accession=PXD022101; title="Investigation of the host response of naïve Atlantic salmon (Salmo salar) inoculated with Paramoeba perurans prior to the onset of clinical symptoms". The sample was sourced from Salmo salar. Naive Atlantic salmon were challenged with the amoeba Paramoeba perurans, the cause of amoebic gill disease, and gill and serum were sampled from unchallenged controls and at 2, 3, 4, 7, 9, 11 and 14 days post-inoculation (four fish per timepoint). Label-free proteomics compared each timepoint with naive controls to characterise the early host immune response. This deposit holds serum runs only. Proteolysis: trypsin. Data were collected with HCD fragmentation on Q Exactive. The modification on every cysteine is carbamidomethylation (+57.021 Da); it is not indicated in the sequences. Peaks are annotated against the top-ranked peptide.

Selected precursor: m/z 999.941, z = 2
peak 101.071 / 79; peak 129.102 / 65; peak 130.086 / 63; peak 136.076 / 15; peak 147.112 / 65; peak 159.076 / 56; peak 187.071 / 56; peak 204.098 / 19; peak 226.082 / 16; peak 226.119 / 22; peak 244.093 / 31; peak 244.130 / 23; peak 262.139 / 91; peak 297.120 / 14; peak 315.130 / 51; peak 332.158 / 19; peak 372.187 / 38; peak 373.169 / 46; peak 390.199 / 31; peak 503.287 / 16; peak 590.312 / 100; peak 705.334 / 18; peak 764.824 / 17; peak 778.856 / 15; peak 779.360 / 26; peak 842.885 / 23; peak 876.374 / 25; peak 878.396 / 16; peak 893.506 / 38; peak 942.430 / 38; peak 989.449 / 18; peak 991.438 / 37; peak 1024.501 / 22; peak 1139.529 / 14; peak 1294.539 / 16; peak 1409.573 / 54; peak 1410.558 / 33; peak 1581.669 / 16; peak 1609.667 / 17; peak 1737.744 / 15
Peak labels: 101.07 [imm. Q] | 129.10 [y_1-H2O+] | 130.09 [y_1-NH3+] | 136.08 [imm. Y] | 147.11 [y_1+] | 159.08 [a_2+] | 187.07 [b_2+] | 244.09 [int QD] | 244.13 [y_2-H2O+] | 262.14 [y_2+] | 297.12 [b_3-H2O+] | 315.13 [b_3+] | 372.19 [y_3-H2O+] | 373.17 [y_3-NH3+] | 390.20 [y_3+] | 503.29 [y_4+] | 590.31 [y_5+] | 705.33 [y_6+] | 842.89 [y_14++] | 942.43 [y_16++] | 991.44 [p-NH3++] | 1024.50 [y_8+] | 1139.53 [y_9+] | 1294.54 [b_11+] | 1409.57 [b_12+] | 1609.67 [b_14+] | 1737.74 [b_15+]
Peptide call: DAQCSGLQDRYDSLQDK
Posterior probability: 99%
Modifications: only the fixed ones
Formula: C80H127N25O33S
Explained intensity: 80%
Bond coverage: 11 of 16
Protein: Leucine-rich repeat-containing protein DDB_G0290503 isoform X1 (LOC106569441, A0ABM3CUI0)
Organism: Salmo salar